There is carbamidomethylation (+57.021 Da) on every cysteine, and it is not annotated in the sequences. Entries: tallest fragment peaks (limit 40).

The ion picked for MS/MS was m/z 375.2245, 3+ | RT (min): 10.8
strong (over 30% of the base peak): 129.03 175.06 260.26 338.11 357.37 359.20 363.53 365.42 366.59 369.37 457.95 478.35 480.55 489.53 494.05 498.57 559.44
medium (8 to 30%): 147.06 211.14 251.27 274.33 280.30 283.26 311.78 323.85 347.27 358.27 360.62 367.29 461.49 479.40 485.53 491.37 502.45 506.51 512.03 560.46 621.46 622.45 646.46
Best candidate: HLNLSGNKIK - 0.99
Mods: none | Formula: C49H86N16O14 | Calculated mass: 1122.6509 Da | Precursor error: +0.6 ppm | Intensity explained: 41% | Observed mass: 1122.652 Da
Ions assigned:
147.06  y1
260.26  y2
502.45  y4
559.44  y5
280.30  y5++
646.46  y6
323.85  y6++
494.05  y9++
251.27  b2
478.35  b4
283.26  b5++
311.78  b6++
489.53  b9++
347.27  b3-H2O
274.33  b5-H2O++
479.40  b4 iso1
560.46  y5 iso1

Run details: The sample was taken from Mus musculus. enzyme=trypsin. Recorded on LTQ Orbitrap Velos. Low-resolution MS/MS; allow 0.5 m/z on fragment masses.